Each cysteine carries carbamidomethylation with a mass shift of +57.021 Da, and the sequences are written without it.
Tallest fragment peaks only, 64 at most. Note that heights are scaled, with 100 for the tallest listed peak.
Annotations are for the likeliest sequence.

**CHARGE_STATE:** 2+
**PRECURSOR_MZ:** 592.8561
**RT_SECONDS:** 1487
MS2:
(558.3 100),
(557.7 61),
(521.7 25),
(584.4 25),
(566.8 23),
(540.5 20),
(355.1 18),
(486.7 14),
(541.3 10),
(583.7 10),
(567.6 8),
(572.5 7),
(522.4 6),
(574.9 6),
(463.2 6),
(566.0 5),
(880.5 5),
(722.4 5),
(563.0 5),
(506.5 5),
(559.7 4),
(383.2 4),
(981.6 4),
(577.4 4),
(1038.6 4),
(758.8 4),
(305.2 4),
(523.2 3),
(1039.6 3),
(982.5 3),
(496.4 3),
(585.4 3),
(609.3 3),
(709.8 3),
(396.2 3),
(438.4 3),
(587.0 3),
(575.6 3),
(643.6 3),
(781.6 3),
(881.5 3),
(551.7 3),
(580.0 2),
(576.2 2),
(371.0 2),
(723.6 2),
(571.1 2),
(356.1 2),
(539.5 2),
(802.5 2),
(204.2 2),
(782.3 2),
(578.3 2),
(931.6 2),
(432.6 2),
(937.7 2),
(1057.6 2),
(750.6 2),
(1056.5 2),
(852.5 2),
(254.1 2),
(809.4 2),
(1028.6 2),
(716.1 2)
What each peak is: 204.2: y2+; 305.2: y3+; 463.2: y5+; 576.2: y6+; 802.5: y8+; 931.6: y9+; 254.1: b2+; 383.2: b3+; 496.4: b4+; 609.3: b5+; 722.4: b6+; 809.4: b7+; 880.5: b8+; 981.6: b9+; 1038.6: b10+; 355.1: a3+; 583.7: p-H2O++; 723.6: b6+ 13C; 881.5: b8+ 13C; 982.5: b9+ 13C; 1039.6: b10+ 13C
Best candidate: RPELIISATGK
Match probability: 99%
Elemental formula: C52H93N15O16; Matched intensity: 19%; Backbone bonds with an ion: 9 of 10; Source protein: Diol dehydratase small subunit (pduE, A0AAC9QT38); Position in protein: 45-55; Neutral mass: 1183.698 Da

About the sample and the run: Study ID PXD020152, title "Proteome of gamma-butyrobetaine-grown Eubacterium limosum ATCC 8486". The sample is from Eubacterium limosum. Sample conditions: strain: ATCC 8486; genome: CP019962.1; material: cells; treatment: gamma-butyrobetaine as growth substrate; dose: 50 mM; medium: defined anaerobic low salt medium. The digesting enzyme was trypsin. Run on Orbitrap Fusion. Expect fragment mass errors of up to 0.5 m/z.